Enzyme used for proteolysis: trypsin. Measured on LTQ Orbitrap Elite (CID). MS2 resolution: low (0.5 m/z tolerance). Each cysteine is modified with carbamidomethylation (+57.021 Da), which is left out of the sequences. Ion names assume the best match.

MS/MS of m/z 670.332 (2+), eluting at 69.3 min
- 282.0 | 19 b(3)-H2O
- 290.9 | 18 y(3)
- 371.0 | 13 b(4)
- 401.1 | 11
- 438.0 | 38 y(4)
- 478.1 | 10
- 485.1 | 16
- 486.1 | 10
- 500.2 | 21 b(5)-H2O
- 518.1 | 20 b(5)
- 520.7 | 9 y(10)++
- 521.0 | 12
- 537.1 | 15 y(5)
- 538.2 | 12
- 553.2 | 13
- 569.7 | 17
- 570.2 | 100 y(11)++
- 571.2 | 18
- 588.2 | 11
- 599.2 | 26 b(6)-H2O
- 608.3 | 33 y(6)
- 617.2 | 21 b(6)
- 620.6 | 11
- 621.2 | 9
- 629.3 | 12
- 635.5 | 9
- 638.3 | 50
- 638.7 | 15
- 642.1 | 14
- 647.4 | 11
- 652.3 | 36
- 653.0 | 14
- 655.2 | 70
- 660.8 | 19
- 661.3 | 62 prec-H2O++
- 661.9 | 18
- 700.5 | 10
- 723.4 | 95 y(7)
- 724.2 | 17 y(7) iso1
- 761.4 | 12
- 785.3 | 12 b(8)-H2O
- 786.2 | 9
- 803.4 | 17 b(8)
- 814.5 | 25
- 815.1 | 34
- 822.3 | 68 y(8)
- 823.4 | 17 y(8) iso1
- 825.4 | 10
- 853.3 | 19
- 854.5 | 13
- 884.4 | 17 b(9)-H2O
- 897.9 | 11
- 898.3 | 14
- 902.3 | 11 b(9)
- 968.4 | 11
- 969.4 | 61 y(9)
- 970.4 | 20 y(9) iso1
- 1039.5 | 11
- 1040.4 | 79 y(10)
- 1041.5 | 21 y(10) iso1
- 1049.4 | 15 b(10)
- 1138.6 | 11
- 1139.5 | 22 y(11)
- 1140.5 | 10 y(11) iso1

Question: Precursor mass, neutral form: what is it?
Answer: 1338.649 Da. Working: subtract the proton mass 1.00728 from the m/z, then multiply by 2.

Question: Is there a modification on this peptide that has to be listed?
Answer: Yes. Present: oxidation on M5 and oxidation on M10.

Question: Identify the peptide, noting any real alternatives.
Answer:
- VTVAM(+15.99)VDAVM(+15.99)SGK: near certain, 99%

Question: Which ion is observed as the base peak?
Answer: m/z 570.2 represents y(11)++, namely the last 11 residues (VAMVDAVMSGK), charge 2+.

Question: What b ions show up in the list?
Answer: b4, b5, b6, b8, b9 and b10.

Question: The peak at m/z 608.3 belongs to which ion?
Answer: m/z 608.3 corresponds to y(6), i.e. the last 6 residues (AVMSGK), charge 1+.